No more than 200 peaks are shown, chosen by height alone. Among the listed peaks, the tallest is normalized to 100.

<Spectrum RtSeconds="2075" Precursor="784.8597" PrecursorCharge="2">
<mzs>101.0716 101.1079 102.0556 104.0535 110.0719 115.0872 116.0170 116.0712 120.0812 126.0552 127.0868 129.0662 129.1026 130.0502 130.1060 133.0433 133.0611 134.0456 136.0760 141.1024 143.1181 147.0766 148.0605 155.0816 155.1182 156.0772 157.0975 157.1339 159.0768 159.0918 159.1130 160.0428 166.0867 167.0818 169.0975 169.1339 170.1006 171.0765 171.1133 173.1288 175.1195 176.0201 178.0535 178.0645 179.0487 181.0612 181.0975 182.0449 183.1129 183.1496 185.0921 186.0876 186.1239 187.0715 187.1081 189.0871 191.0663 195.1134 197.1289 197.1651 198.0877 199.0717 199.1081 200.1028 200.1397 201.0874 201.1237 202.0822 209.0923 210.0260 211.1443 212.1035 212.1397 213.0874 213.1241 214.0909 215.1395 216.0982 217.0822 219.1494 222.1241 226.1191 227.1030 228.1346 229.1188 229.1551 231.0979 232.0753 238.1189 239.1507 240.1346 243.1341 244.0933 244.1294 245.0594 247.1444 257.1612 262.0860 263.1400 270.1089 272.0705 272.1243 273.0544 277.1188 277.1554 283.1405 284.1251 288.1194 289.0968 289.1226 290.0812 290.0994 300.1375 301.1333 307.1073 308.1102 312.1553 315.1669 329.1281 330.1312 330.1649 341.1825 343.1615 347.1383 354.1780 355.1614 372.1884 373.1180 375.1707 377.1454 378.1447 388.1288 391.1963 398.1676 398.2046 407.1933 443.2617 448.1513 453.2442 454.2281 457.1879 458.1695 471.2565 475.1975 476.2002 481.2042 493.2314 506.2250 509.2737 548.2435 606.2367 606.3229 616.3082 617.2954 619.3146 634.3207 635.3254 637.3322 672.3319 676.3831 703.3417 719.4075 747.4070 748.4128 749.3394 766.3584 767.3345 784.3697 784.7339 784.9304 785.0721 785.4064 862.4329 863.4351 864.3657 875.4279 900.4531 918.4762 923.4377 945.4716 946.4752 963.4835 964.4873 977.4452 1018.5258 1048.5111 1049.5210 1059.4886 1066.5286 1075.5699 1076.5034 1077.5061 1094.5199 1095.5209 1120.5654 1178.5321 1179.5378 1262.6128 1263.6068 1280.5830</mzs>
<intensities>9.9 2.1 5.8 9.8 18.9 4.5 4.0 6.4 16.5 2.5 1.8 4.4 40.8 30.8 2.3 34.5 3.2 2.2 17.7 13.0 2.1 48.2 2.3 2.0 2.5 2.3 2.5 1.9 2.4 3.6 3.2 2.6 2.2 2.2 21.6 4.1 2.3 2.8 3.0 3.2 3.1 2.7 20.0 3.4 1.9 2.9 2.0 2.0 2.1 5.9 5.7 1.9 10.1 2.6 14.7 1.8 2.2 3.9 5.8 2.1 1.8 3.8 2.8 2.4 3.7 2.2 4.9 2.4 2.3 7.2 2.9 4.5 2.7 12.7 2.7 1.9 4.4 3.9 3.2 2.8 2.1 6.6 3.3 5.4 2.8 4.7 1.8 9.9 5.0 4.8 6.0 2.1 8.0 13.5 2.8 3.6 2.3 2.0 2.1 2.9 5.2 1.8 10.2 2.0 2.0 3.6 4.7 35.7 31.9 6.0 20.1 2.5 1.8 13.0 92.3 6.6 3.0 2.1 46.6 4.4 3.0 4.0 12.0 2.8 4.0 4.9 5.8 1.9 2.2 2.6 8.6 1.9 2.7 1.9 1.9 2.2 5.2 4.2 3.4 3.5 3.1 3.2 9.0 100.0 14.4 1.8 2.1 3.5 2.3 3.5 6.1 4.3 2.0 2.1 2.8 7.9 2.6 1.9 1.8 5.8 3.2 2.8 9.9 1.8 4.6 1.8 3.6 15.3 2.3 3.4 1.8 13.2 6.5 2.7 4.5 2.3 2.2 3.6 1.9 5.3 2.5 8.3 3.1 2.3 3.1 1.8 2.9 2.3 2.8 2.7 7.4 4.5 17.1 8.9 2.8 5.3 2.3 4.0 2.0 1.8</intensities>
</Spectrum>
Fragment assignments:
ion	m/z
imm Q	101.0716
a1	101.1079
imm M	104.0535
y1-H2O	129.0662
y1-NH3	130.0502
imm C(cam)	133.0433
imm C(cam) M+1	134.0456
imm Y	136.0760
int. PA-CO	141.1024
y1	147.0766
int. PA	169.0975
int. PA M+1	170.1006
int. DT-CO	189.0871
int. DT-H2O	199.0717
int. QV-CO	200.1397
int. LD-CO	201.1237
int. DQ-CO	216.0982
int. DT	217.0822
b2-H2O	226.1191
b2-NH3	227.1030
int. QV	228.1346
int. LD	229.1188
int. AC(cam)	232.0753
int. DQ	244.0933
b2	244.1294
int. VY	263.1400
int. YL	277.1554
y2-H2O	289.0968
y2-NH3	290.0812
y2-H2O M+1	290.0994
int. MPA	300.1375
y2	307.1073
y2 M+1	308.1102
int. LDT-H2O	312.1553
int. PAC(cam)	329.1281
int. PAC(cam) M+1	330.1312
int. LDT	330.1649
int. DQV	343.1615
b3-H2O	354.1780
b3-NH3	355.1614
b3	372.1884
y3	378.1447
int. QVY	391.1963
a4	443.2617
b4-H2O	453.2442
b4-NH3	454.2281
y4-H2O	457.1879
y4-NH3	458.1695
b4	471.2565
y4	475.1975
y4 M+1	476.2002
int. YLDT	493.2314
int. DQVY	506.2250
y5	606.2367
a5	606.3229
b5-H2O	616.3082
b5-NH3	617.2954
b5	634.3207
b5 M+1	635.3254
a6	719.4075
b6	747.4070
b6 M+1	748.4128
b7	862.4329
b7 M+1	863.4351
b8-H2O	945.4716
b8-H2O M+1	946.4752
b8	963.4835
b8 M+1	964.4873
a9	1066.5286
b9-H2O	1076.5034
b9-H2O M+1	1077.5061
b9	1094.5199
b9 M+1	1095.5209
b11	1262.6128
b11 M+1	1263.6068
Plausible peptides:
1. KDQVYLDTMPAC(cam)Q [near certain]
Mods: carbamidomethylation on C12; Chemical formula: C66H105N17O23S2; Theoretical neutral mass: 1567.7011 Da; Bonds covered: 11 of 12; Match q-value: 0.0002; Protein's organism: Macrostomum lignano; Observed mass: 1567.705 Da; Residues the ladder does not order: K1-D2

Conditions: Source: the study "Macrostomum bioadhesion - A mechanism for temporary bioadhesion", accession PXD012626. Source species: Macrostomum lignano. The sample: strain: DV1; material: tail tissue; extract: deglycosylated. Digestion was done with Lys-N. Fragmentation by HCD; spectra measured on Q Exactive.